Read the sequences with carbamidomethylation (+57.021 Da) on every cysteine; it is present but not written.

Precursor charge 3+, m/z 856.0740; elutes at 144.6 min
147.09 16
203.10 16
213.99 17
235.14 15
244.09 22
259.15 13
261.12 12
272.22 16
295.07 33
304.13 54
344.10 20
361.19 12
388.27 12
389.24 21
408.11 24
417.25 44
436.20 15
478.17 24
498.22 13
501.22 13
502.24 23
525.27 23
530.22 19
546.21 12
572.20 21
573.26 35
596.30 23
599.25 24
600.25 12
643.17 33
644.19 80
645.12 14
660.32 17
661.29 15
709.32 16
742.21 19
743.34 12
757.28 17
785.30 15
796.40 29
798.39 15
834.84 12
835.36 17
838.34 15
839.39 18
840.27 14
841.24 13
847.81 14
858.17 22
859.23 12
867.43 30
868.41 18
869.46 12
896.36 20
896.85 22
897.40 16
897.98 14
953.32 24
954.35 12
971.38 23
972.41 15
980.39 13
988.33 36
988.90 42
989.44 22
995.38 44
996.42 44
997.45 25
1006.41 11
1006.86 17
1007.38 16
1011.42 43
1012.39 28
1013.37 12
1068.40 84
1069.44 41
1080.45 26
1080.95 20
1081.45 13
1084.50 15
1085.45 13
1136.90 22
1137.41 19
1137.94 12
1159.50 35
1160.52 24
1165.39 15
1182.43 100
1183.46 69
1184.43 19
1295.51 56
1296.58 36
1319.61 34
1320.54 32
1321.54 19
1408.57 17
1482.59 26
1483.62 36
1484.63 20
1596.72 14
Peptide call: M(+15.99)M(+15.99)LFDTSILYCYEASLAHQIK
Conf.: 99%
Mods: oxidation on M1 and oxidation on M2
Calculated monoisotopic mass: 2565.1954 Da
Error: +1.9 ppm
Bonds covered: 16 of 20
Protein: Exosome complex component RRP4 (Exosc2, Q8VBV3)
Fragment assignments: {"996.42": "y(9)", "1159.50": "y(10)", "1319.61": "y(11)", "295.07": "b(2)", "1320.54": "y(11) iso1", "867.43": "y(8)", "796.40": "y(7)", "1482.59": "y(12)", "1080.45": "y(18)^2", "997.45": "y(9) iso1", "408.11": "b(3)", "953.32": "b(8)-18", "1160.52": "y(10) iso1", "596.30": "y(5)", "525.27": "y(4)", "971.38": "b(8)", "858.17": "b(7)", "1080.95": "b(18)-18^2", "868.41": "y(8) iso1", "660.32": "y(11)^2", "147.09": "y(1)", "709.32": "y(6)", "1084.50": "b(9)", "798.39": "y(13)^2", "972.41": "b(8) iso1", "1085.45": "b(9) iso1", "388.27": "y(3)", "954.35": "b(8)-18 iso1", "859.23": "b(7) iso1", "1006.41": "y(17)^2"}

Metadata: The sample comes from Mus musculus. The protein sample was treated with trypsin for digestion. The spectra come from Orbitrap Fusion Lumos, and fragmentation was by HCD. Fragment m/z values are accurate only to about 0.5.